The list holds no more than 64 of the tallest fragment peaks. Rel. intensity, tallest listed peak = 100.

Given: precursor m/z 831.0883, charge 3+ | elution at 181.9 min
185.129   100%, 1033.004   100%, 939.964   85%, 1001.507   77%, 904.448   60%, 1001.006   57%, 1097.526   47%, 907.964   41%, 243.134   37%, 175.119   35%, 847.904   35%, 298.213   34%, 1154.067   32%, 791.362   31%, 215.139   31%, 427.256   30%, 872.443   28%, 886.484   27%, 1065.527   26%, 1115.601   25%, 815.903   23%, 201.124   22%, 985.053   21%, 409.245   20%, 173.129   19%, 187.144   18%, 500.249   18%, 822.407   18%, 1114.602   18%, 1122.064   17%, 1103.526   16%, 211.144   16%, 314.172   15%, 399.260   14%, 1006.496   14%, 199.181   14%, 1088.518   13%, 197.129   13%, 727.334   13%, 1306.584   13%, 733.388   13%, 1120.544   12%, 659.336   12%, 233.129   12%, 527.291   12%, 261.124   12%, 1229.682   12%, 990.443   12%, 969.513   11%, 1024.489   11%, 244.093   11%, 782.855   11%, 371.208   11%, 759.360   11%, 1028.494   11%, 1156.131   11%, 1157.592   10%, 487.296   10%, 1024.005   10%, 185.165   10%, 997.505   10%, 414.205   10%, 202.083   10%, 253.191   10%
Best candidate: LALEWALIQFHSEKM[Oxidation]EM[Oxidation]INR
How sure: near certain
Modified residues: oxidation on M15 and oxidation on M17
Chemical formula: C111H175N29O32S2
Calculated mass: 2490.2399 Da
Mass error: +1.3 ppm
Intensity explained: 71%
Bond coverage: 10 of 19
Observed mass: 2490.243 Da
Residues whose order the peaks leave open: L1-A2, H11-N19
What each peak is:
- 185.129: b2
- 1033.004: y16 2+
- 939.964: y15 2+
- 1001.507: y16-CH4SO 2+ iso1
- 904.448: y14 2+
- 1001.006: y16-CH4SO 2+
- 1097.526: y17 2+
- 907.964: y15-CH4SO 2+
- 243.134: internal LE
- 175.119: y1
- 847.904: y13 2+
- 298.213: b3
- 1154.067: y18 2+
- 791.362: y12 2+
- 215.139: internal LE-CO
- 427.256: b4
- 872.443: y14-CH4SO 2+
- 1065.527: y17-CH4SO 2+
- 815.903: y13-CH4SO 2+
- 409.245: b4-H2O
- 500.249: internal ALEW
- 1122.064: y18-CH4SO 2+
- 314.172: internal ALE
- 399.260: a4
- 1088.518: y17-H2O 2+
- 727.334: y11 2+
- 1306.584: y10
- 261.124: internal M[Oxidation]I
- 1024.489: y16-NH3 2+
- 782.855: y12-NH3 2+
- 371.208: internal WAL
- 759.360: y12-CH4SO 2+
- 1024.005: y16-H2O 2+

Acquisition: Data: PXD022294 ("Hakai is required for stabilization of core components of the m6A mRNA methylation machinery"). The analysed material came from Drosophila melanogaster. Experimental condition: strain: S2R+; material: cells; genotype: control knockdown (lacZ dsRNA). The protease here was trypsin. Tandem mass spectra were obtained on Q Exactive Plus by means of HCD fragmentation.